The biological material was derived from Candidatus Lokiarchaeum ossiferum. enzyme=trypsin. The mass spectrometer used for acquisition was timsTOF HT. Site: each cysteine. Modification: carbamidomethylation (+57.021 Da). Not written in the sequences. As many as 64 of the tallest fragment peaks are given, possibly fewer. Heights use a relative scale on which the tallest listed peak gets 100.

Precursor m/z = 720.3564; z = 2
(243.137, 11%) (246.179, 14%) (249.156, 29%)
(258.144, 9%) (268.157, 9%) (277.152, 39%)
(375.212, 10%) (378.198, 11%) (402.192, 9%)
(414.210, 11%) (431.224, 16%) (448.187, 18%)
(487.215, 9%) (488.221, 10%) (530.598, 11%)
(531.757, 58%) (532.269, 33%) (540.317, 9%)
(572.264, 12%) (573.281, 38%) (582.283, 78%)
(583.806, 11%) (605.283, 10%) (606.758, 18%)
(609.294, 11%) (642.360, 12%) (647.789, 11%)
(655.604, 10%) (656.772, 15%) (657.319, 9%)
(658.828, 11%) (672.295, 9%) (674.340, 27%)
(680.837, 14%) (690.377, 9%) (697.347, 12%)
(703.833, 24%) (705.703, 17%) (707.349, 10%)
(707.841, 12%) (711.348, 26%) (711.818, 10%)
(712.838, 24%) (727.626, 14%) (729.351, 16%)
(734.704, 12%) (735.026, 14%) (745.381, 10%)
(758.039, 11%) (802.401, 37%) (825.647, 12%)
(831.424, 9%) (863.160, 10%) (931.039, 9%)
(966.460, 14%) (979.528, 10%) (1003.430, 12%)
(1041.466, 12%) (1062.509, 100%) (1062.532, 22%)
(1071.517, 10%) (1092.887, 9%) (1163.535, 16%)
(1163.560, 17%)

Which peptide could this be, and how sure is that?
IYTPYGAPSDEVK, probability 0.99

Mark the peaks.
mz,ion
246.179,y2
674.340,y6
745.381,y7
802.401,y8
1062.509,y10
531.757,y10^2+
1163.560,y11
582.283,y11^2+
277.152,b2
378.198,b3
657.319,y6-17
573.281,y11-18^2+
249.156,a2
711.348,precursor-18^2+

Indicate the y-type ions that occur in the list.
y2, y6, y7, y8, y10 and y11.

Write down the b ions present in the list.
b2 and b3.

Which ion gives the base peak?
mz=1062.509; ion=y10; description=the last 10 residues (PYGAPSDEVK), charge 1+